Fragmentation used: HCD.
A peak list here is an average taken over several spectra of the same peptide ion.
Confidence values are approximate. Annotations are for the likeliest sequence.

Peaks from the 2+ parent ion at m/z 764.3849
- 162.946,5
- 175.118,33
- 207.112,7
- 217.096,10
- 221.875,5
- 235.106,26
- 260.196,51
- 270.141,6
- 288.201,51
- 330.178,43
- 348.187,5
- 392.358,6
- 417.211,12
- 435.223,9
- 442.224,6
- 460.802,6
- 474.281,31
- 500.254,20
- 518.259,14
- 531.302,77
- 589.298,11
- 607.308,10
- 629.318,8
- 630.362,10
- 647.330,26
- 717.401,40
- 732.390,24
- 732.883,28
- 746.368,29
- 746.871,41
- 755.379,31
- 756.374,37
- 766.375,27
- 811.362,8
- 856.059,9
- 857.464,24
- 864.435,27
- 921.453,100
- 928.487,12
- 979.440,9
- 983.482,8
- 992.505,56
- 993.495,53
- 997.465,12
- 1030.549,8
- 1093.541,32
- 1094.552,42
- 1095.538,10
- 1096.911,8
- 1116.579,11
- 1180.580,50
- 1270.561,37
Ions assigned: y1 = 175.12, y2 = 288.20, y3 = 474.28, y4 = 531.30, y5 = 630.36, y6 = 717.40, y7 = 864.44, y8 = 921.45, y9 = 992.51, y10 = 1093.54, y11 = 1180.58, y12 2+ = 647.33, b2 = 235.11, b3 = 348.19, b4 = 435.22, b6 = 607.31, b8 = 811.36, b10 = 997.47, y8-CH4SO = 857.46, y9-CH4SO = 928.49, y11-CH4SO = 1116.58, b2-H2O = 217.10, b3-H2O = 330.18, b4-H2O = 417.21, b5-H2O = 518.26, b6-H2O = 589.30, b10-H2O = 979.44, a2 = 207.11, p-CH4SO 2+ = 732.39, p-H2O 2+ = 755.38, p-CH4SO 2+ iso1 = 732.88, y9 iso1 = 993.50, y10 iso1 = 1094.55, y10 iso2 = 1095.54
Peptide candidates:
* FSLSTAGM[Oxidation]SVGWIR	99%
Modified residues: oxidation on M8; Formula: C68H106N18O20S; Calculated monoisotopic mass: 1526.7551 Da; Share of listed intensity explained: 75%; Bonds covered: 12 of 13; Order taken from the database: F1-S2